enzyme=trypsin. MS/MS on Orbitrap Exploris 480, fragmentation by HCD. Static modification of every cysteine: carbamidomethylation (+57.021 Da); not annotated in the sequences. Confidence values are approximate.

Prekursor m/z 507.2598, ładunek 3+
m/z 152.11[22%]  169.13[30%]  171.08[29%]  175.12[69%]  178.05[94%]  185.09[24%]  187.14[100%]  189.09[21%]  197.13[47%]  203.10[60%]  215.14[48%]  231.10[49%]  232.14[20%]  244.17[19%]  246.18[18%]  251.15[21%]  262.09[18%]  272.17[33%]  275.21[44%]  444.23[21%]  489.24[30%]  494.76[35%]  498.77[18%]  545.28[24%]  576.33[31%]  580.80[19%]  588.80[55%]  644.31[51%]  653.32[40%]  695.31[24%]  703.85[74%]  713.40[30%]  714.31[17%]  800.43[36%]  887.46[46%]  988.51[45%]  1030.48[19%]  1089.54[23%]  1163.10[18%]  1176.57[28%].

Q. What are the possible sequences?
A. LTESTTSSHDSVKK (prob. 99%)

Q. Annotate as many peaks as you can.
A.
- y2, 275.21
- y5, 576.33
- y6, 713.40
- y7, 800.43
- y8, 887.46
- y8++, 444.23
- y9, 988.51
- y9++, 494.76
- y10, 1089.54
- y10++, 545.28
- y11, 1176.57
- y11++, 588.80
- y12++, 653.32
- y13++, 703.85
- b2, 215.14
- y12-H2O++, 644.31
- y13-NH3++, 695.31
- b2-H2O, 197.13
- a2, 187.14
- ST-H2O internal, 171.08
- TT-H2O internal, 185.09
- ST internal, 189.09
- TT internal, 203.10
- TE internal, 231.10